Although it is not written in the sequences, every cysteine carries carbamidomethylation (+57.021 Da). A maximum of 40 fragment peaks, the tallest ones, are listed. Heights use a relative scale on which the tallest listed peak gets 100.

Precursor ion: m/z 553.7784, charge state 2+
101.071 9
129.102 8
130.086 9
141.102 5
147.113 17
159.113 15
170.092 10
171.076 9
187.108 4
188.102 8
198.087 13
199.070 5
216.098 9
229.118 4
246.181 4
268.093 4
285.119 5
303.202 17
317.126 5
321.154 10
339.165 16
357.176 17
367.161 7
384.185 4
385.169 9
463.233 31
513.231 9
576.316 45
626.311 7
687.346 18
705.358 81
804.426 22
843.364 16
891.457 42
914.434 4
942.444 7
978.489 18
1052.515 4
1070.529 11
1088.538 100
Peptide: QSSVELCGVK
Confidence: near certain
PTMs: only the fixed ones | Monoisotopic mass: 1105.5438 Da | Precursor error: -1.4 ppm | Share of listed intensity explained: 68% | Bonds covered: 9 of 9 | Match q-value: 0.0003 | Neutral mass: 1105.542 Da | Order taken from the database: none
Annotated peaks: 101.071 [a1], 129.102 [y1-H2O], 130.086 [y1-NH3], 147.113 [y1], 159.113 [internal SV-CO], 187.108 [internal SV], 188.102 [a2], 198.087 [b2-H2O], 199.070 [b2-NH3], 216.098 [b2], 229.118 [internal VE], 246.181 [y2], 285.119 [b3-H2O], 303.202 [y3], 317.126 [internal CGV], 384.185 [b4-H2O], 385.169 [b4-NH3], 463.233 [y4], 513.231 [b5-H2O], 576.316 [y5], 626.311 [b6-H2O], 687.346 [y6-H2O], 705.358 [y6], 804.426 [y7], 843.364 [b8-H2O], 891.457 [y8], 978.489 [y9]

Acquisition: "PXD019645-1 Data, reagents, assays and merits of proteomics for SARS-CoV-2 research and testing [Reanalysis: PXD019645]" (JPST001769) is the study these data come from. Enzyme used for proteolysis: trypsin. MS instrument: Orbitrap Fusion Lumos.